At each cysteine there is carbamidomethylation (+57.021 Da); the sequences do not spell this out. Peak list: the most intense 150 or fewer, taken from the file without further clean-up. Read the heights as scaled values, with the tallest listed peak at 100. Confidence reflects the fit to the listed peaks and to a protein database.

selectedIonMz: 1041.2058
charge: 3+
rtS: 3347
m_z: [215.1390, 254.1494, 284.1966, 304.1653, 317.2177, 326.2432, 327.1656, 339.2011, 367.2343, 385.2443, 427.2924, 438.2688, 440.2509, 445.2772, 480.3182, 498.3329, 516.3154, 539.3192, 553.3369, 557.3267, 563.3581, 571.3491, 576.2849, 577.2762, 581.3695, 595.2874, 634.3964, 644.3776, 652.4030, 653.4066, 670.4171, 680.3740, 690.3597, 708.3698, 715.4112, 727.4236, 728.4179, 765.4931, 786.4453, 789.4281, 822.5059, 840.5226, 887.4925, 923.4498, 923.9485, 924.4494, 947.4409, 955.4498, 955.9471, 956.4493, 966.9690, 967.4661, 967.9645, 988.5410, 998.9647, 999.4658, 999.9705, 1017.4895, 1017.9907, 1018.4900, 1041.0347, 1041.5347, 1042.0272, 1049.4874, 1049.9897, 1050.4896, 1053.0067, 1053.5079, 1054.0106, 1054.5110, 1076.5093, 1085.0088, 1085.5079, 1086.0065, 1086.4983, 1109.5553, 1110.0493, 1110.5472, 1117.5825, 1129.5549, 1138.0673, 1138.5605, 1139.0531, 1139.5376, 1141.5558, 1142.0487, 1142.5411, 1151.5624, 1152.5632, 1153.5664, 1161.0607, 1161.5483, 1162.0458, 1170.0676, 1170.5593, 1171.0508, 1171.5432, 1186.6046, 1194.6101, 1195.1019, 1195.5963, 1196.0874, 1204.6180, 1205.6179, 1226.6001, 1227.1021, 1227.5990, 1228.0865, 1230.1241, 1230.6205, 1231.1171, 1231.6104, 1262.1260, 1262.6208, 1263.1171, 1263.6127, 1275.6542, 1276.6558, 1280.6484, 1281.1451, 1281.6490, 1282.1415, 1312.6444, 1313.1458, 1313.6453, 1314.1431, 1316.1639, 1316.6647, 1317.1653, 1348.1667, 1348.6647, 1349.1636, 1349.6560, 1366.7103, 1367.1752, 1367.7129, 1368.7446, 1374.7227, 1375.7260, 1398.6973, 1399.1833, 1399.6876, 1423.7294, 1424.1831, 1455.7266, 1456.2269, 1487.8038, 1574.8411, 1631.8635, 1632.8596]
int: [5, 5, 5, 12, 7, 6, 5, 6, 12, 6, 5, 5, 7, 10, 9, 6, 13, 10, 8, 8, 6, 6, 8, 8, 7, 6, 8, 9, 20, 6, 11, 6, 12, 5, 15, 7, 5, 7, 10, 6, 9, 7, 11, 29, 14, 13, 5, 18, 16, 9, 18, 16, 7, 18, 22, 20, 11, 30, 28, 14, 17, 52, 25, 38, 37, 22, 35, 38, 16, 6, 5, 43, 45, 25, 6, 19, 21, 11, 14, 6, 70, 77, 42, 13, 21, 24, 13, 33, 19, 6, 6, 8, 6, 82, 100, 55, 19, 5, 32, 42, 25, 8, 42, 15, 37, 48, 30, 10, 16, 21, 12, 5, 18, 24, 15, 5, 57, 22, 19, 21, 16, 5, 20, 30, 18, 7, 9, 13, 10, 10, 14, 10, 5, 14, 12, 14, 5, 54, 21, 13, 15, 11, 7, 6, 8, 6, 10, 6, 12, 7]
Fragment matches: 923.45 (y7), 1151.56 (y9 +VE), 576.28 (y9²⁺), 955.45 (y16²⁺), 998.96 (y17²⁺ +S), 1049.49 (y18²⁺ +T), 1085.01 (y19²⁺ +A), 1141.56 (y20²⁺ +L), 1170.07 (y21²⁺ +G), 1226.60 (y22²⁺ +L), 1262.13 (y23²⁺ +A), 1312.64 (y24²⁺ +T), 1348.17 (y25²⁺ +A), 1398.70 (y26²⁺ +T), 326.24 (b3 +VLL), 427.29 (b4 +T), 498.33 (b5 +A), 670.42 (b7 +TA), 840.52 (b9 +LG), 966.97 (y17-CH4SO²⁺), 1017.49 (y18-CH4SO²⁺), 1053.01 (y19-CH4SO²⁺), 1076.51 (y19-NH3²⁺), 1109.56 (y20-CH4SO²⁺), 1138.07 (y21-CH4SO²⁺), 1161.06 (y21-H2O²⁺), 1161.55 (y21-NH3²⁺), 1194.61 (y22-CH4SO²⁺), 1230.12 (y23-CH4SO²⁺), 1280.65 (y24-CH4SO²⁺), 1316.16 (y25-CH4SO²⁺), 480.32 (b5-H2O), 581.37 (b6-H2O), 652.40 (b7-H2O), 765.49 (b8-H2O), 822.51 (b9-H2O), 284.20 (internal LGL), 653.41 (b7-H2O 13C), 924.45 (y7 13C), 955.95 (y16²⁺ 13C), 956.45 (y16²⁺ 13C2), 967.47 (y17-CH4SO²⁺ 13C), 967.96 (y17-CH4SO²⁺ 13C2), 999.47 (y17²⁺ 13C), 999.97 (y17²⁺ 13C2), 1017.99 (y18-CH4SO²⁺ 13C), 1018.49 (y18-CH4SO²⁺ 13C2), 1049.99 (y18²⁺ 13C), 1050.49 (y18²⁺ 13C2), 1053.51 (y19-CH4SO²⁺ 13C), 1054.01 (y19-CH4SO²⁺ 13C2), 1054.51 (y19-CH4SO²⁺ 13C3), 1085.51 (y19²⁺ 13C), 1086.01 (y19²⁺ 13C2), 1110.05 (y20-CH4SO²⁺ 13C), 1110.55 (y20-CH4SO²⁺ 13C2), 1138.56 (y21-CH4SO²⁺ 13C), 1139.05 (y21-CH4SO²⁺ 13C2), 1142.05 (y20²⁺ 13C), 1142.54 (y20²⁺ 13C2), 1152.56 (y9 13C), 1153.57 (y9 13C2), 1162.05 (y21-NH3²⁺ 13C), 1170.56 (y21²⁺ 13C), 1171.05 (y21²⁺ 13C2), 1171.54 (y21²⁺ 13C3), 1195.10 (y22-CH4SO²⁺ 13C), 1227.10 (y22²⁺ 13C), 1227.60 (y22²⁺ 13C2), 1230.62 (y23-CH4SO²⁺ 13C), 1231.12 (y23-CH4SO²⁺ 13C2), 1231.61 (y23-CH4SO²⁺ 13C3), 1262.62 (y23²⁺ 13C), 1263.12 (y23²⁺ 13C2), 1263.61 (y23²⁺ 13C3), 1281.15 (y24-CH4SO²⁺ 13C), 1281.65 (y24-CH4SO²⁺ 13C2), 1282.14 (y24-CH4SO²⁺ 13C3), 1313.15 (y24²⁺ 13C), 1313.65 (y24²⁺ 13C2), 1314.14 (y24²⁺ 13C3), 1316.66 (y25-CH4SO²⁺ 13C), 1317.17 (y25-CH4SO²⁺ 13C2), 1348.66 (y25²⁺ 13C), 1349.16 (y25²⁺ 13C2), 1349.66 (y25²⁺ 13C3)
Leading candidate: VLLTATALGLATSPM[Oxidation]SQAIDVEGMREQFR (confidence 0.99)
Mods: oxidation on M15
Theoretical neutral mass: 3120.5948 Da
Mass error: +0.3 ppm
Matched intensity: 69%
Cleavages seen: 13 of 28
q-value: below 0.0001
Protein match: Nitroreductase domain-containing protein (FRAAL1586, Q0RQD4)
Protein positions: 250-278
Taxon: Frankia alni
Neutral mass: 3120.596 Da
Further peaks fit a co-eluting peptide: GVFFGSIVASETTAAQAGAIGK, charge 2, m/z 1041.54; its peaks: 304.17 (b3), 317.22 (y3), 445.28 (y5), 516.32 (y6), 595.29 (b6), 644.38 (y7), 708.37 (b7), 715.41 (y8), 786.45 (y9), 887.49 (y10), 988.54 (y11), 1117.58 (y12), 1195.60 (b12), 1204.62 (y13), 1275.65 (y14), 1374.72 (y15), 1487.80 (y16), 1574.84 (y17), 1631.86 (y18)

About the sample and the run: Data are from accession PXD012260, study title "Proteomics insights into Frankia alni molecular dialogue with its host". Biological source: Frankia alni ACN14a. The peptides come from proteins digested with trypsin. Data were collected on Q Exactive.